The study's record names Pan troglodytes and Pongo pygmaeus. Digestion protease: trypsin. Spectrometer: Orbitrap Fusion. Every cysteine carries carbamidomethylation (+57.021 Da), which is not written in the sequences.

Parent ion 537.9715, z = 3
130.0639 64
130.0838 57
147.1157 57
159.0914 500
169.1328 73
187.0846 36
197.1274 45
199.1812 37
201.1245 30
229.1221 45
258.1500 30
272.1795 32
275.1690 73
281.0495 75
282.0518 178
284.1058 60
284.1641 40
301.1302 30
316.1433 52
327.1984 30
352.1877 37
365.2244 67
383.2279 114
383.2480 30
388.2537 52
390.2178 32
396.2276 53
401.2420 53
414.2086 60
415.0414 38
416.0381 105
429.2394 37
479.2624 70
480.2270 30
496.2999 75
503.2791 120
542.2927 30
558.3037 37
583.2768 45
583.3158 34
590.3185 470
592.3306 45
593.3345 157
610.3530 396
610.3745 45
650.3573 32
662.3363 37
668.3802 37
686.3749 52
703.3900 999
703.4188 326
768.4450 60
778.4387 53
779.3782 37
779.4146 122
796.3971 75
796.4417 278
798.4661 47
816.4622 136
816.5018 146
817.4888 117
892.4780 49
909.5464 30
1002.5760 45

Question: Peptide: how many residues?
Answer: 14 residues long.

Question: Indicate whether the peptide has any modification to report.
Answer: Modifications to report: none.

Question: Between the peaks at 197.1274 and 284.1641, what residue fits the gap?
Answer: The two peaks differ by 87.0367; this matches serine (S), residue mass 87.0320.

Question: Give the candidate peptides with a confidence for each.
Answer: PVSVLNWLLSDLQK
Reliability: confident, 99%
Also possible: nothing close

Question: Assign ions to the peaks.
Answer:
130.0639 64 ?
130.0838 57 y1-NH3
147.1157 57 y1
159.0914 500 immonium W
169.1328 73 a2
187.0846 36 ?
197.1274 45 b2
199.1812 37 ?
201.1245 30 internal LS
229.1221 45 ?
258.1500 30 y2-NH3
272.1795 32 ?
275.1690 73 y2
281.0495 75 ?
282.0518 178 ?
284.1058 60 ?
284.1641 40 b3
301.1302 30 internal NW
316.1433 52 ?
327.1984 30 ?
352.1877 37 ?
365.2244 67 b4-H2O
383.2279 114 b4
383.2480 30 ?
388.2537 52 y3
390.2178 32 ?
396.2276 53 ?
401.2420 53 ?
414.2086 60 ?
415.0414 38 ?
416.0381 105 ?
429.2394 37 ?
479.2624 70 ?
480.2270 30 ?
496.2999 75 ?
503.2791 120 y4
542.2927 30 ?
558.3037 37 ?
583.2768 45 ?
583.3158 34 ?
590.3185 470 y5
592.3306 45 ?
593.3345 157 b6-NH3
610.3530 396 b6
610.3745 45 ?
650.3573 32 ?
662.3363 37 ?
668.3802 37 ?
686.3749 52 y6-NH3
703.3900 999 y6
703.4188 326 ?
768.4450 60 ?
778.4387 53 b7-H2O
779.3782 37 ?
779.4146 122 b7-NH3
796.3971 75 ?
796.4417 278 b7
798.4661 47 y7-H2O
816.4622 136 ?
816.5018 146 ?
817.4888 117 ?
892.4780 49 b8-NH3
909.5464 30 ?
1002.5760 45 y8

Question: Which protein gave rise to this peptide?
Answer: AKAP4 isoform 1 (CK820_G0047716, A0A2J8JH75, Pan troglodytes), residues 107 to 120; number of other genes with the same peptide: 1.